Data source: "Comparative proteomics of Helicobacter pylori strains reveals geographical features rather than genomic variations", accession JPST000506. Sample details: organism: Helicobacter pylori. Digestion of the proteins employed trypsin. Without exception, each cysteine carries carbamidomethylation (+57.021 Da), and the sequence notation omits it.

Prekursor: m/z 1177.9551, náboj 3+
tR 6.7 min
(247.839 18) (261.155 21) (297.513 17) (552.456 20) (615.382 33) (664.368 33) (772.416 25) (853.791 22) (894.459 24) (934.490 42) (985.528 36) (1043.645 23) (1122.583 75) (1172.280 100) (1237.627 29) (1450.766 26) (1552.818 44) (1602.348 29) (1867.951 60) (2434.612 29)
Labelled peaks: y2 261.155, y5 615.382, y16 1867.951, y16++ 934.490, b9 894.459, b11 1122.583, b14 1450.766, precursor-NH3+++ 1172.280
Sequences that fit:
1. ESLVSAGHLLDISQITPIDSEHFGLWALLQNK (0.60)
Precursor neutral mass: 3530.843 Da